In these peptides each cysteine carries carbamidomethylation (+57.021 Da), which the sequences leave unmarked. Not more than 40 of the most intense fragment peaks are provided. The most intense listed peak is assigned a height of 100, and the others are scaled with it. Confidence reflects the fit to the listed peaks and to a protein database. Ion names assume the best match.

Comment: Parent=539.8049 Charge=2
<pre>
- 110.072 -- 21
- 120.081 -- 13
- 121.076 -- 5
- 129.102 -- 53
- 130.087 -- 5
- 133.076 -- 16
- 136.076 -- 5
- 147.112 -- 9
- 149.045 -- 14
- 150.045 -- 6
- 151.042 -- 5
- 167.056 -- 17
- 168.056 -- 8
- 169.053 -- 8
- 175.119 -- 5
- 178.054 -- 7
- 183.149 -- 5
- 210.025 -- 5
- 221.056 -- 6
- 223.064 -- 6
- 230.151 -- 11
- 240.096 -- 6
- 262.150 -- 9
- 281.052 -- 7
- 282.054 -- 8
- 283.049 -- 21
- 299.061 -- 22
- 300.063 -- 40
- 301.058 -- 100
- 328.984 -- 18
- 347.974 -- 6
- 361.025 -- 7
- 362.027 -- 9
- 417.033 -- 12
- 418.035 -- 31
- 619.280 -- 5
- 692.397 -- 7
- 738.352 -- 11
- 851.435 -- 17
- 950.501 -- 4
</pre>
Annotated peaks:
- imm. F, 120.081
- y(1), 175.119
- y(2), 262.150
- y(8), 738.352
- y(9), 851.435
- y(10), 950.501
Call: KVIGSGGAFSR, high
Calculated mass: 1077.5931 Da
Matched intensity: 11%
Cleavages seen: 5 of 10

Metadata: The proteins had been digested by trypsin. Measured on Orbitrap Fusion. These are deconvoluted peaks, so an ion of higher charge, the precursor included, can appear at its 1+ m/z.